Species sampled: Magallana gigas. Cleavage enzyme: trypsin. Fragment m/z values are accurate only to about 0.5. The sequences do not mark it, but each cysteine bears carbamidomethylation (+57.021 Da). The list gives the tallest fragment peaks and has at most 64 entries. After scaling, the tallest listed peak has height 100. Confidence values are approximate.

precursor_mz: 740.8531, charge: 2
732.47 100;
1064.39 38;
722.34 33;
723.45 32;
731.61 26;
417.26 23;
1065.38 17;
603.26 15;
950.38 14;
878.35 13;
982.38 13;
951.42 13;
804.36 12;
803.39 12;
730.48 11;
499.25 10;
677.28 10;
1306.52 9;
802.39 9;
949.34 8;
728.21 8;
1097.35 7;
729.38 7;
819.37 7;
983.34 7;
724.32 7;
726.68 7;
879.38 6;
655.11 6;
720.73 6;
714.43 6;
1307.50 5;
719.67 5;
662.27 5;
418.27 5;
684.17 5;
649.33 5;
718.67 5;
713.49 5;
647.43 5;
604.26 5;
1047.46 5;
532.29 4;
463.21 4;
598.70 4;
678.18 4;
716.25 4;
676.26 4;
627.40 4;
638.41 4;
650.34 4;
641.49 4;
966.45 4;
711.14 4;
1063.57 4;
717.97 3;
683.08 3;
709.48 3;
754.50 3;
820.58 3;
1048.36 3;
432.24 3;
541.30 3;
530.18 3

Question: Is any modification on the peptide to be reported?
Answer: No modifications to list.

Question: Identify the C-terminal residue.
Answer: Arginine, i.e. R.

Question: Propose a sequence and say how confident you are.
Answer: NIRDYSEADLER, 0.99

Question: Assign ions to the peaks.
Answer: 417.26 [y(3)], 418.27 [y(3) isotope], 499.25 [b(4)], 532.29 [y(4)], 603.26 [y(5)], 604.26 [y(5) isotope], 662.27 [b(5)], 731.61 [precursor-H2O 2+], 802.39 [y(7)-NH3], 819.37 [y(7)], 878.35 [b(7)], 879.38 [b(7) isotope], 949.34 [b(8)], 982.38 [y(8)], 983.34 [y(8) isotope], 1047.46 [b(9)-NH3], 1048.36 [b(9)-NH3 isotope], 1064.39 [b(9)], 1065.38 [b(9) isotope], 1097.35 [y(9)], 1306.52 [b(11)], 1307.50 [b(11) isotope]

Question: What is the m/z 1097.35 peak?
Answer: m/z: 1097.35 | Ion: y(9) | Description: the last 9 residues (DYSEADLER), charge 1+